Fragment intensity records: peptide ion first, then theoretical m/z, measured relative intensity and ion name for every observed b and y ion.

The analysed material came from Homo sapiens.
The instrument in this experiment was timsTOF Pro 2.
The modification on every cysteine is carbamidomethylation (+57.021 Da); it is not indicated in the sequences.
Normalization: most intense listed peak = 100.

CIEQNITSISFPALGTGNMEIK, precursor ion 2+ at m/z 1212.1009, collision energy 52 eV
(645.266 : 87) b(5)
(758.350 : 12) b(6)
(849.413 : 100) y(8)
(1033.535 : 25) y(10)
(1130.587 : 97) y(11)
(1146.546 : 55) b(10)
(1277.656 : 64) y(12)
(1364.688 : 12) y(13)
(1564.804 : 75) y(15)

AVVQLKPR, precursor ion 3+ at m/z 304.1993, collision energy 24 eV
(272.172 : 32) y(2)
(321.208 : 34) y(5) 2+
(370.742 : 26) y(6) 2+
(400.267 : 24) y(3)
(420.277 : 32) y(7) 2+
(513.351 : 100) y(4)
(641.409 : 96) y(5)
(740.478 : 32) y(6)

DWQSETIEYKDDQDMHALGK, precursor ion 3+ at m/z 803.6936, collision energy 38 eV
(194.631 : 5) y(4) 2+
(302.114 : 46) b(2)
(317.218 : 23) y(3)
(388.255 : 56) y(4)
(430.172 : 65) b(3)
(525.314 : 31) y(5)
(629.298 : 66) y(11) 2+
(656.355 : 44) y(6)
(698.307 : 65) b(11) 2+
(710.830 : 53) y(12) 2+
(747.294 : 19) b(6)
(775.351 : 41) y(13) 2+
(831.893 : 48) y(14) 2+
(860.378 : 30) b(7)
(882.417 : 63) y(15) 2+
(899.440 : 26) y(8)
(946.938 : 60) y(16) 2+
(989.421 : 28) b(8)
(990.454 : 100) y(17) 2+
(1014.467 : 40) y(9)
(1054.484 : 69) y(18) 2+
(1129.494 : 43) y(10)
(1131.984 : 42) b(19) 2+
(1257.589 : 49) y(11)

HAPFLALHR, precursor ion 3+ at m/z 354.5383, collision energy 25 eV
(209.103 : 59) b(2)
(305.195 : 46) y(5) 2+
(312.178 : 81) y(2)
(425.262 : 83) y(3)
(444.248 : 100) b(8) 2+
(453.224 : 64) b(4)
(496.299 : 88) y(4)
(566.309 : 21) b(5)
(609.383 : 91) y(5)
(756.452 : 54) y(6)
(853.504 : 85) y(7)

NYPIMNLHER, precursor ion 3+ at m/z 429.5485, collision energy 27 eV
(277.656 : 52) y(4) 2+
(441.220 : 35) y(3)
(456.740 : 100) y(7) 2+
(668.347 : 50) y(5)
(799.388 : 53) y(6)
(912.472 : 75) y(7)